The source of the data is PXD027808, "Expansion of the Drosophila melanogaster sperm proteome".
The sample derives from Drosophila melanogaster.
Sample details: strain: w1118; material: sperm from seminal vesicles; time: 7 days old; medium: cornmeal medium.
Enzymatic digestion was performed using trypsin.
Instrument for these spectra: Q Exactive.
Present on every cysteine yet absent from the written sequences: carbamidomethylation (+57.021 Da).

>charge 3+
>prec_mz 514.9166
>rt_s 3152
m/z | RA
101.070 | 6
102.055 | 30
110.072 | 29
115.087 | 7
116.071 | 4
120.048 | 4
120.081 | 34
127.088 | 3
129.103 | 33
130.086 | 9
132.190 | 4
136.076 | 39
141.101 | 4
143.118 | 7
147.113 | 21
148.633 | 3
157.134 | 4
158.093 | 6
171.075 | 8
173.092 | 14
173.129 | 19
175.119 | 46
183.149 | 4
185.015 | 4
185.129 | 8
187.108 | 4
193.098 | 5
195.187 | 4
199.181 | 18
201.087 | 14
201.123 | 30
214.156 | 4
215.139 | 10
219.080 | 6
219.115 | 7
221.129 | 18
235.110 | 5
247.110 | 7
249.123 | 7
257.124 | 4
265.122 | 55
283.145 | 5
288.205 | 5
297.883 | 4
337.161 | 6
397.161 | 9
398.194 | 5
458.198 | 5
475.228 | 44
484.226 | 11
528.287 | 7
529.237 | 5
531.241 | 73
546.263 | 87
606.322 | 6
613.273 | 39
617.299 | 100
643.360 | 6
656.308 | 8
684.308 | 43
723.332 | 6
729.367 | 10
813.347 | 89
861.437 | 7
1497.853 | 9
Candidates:
  HQAFEAELAANADR - 0.99
Mass error: +3.7 ppm; Intensity explained: 60%; Bond coverage: 9 of 13; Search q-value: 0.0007; Observed mass: 1541.728 Da
Annotation: immonium Q = 101.070 | immonium E = 102.055 | immonium H = 110.072 | immonium F = 120.081 | int LA-CO = 157.134 | y_1-NH3 = 158.093 | int EA-CO = 173.092 | y_1 = 175.119 | int LA = 185.129 | int EA = 201.087 | int AAN = 257.124 | y_5-NH3(2+) = 265.122 | b_3 = 337.161 | y_4-NH3 = 458.198 | y_4 = 475.228 | b_4 = 484.226 | y_5-NH3 = 529.237 | y_5 = 546.263 | b_5 = 613.273 | y_6 = 617.299 | b_6 = 684.308 | b_7 = 813.347